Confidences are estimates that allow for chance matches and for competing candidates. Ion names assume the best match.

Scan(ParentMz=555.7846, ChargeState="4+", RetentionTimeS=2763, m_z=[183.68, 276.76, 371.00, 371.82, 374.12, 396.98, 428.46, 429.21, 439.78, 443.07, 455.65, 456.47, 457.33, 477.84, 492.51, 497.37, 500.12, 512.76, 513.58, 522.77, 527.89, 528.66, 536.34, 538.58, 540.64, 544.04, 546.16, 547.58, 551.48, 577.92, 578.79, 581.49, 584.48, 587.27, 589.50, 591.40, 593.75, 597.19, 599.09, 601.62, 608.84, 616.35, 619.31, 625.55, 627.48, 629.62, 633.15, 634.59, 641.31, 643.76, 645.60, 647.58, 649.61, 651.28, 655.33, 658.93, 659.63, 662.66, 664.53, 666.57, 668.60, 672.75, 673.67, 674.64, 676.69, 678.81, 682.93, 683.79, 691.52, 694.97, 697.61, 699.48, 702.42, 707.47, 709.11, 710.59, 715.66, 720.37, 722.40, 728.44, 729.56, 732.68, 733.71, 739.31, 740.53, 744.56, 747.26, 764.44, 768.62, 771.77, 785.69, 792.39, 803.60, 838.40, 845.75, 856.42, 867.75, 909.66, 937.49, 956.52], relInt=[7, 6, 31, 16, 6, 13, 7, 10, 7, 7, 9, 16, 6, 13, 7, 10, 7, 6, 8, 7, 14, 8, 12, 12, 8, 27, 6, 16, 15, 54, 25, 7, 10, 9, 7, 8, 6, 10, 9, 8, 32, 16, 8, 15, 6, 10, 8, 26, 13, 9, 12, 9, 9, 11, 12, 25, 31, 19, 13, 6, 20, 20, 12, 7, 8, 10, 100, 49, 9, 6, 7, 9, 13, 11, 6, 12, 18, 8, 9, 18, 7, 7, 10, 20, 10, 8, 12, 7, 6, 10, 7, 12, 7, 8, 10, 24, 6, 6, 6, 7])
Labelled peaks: 456.47 y4, 371.00 y6(2+), 577.92 y10(2+), 747.26 y13(2+), 803.60 y14(2+), 728.44 b7, 856.42 b8, 584.48 b11(2+), 682.93 y12(2+) or b19(3+), 457.33 y4 isotope, 729.56 b7 isotope
Proposed sequence: M(ox)GSGHELQPLTVVDQRPPSR
Confidence in the match: 0.99
Modified residues: oxidation on M1
Chemical formula: C93H154N30O31S
Theoretical neutral mass: 2219.1117 Da
Intensity explained: 22%
Species: Pogona vitticeps
Neutral mass: 2219.109 Da
Order not fixed by the main ion series: M1-E6, P9-L10, V12-D14, Q15-R16, P17-R20

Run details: The origin of the sample is Pogona vitticeps. Protease: trypsin. MS instrument: Orbitrap Fusion Lumos. Low-resolution MS/MS; allow 0.5 m/z on fragment masses.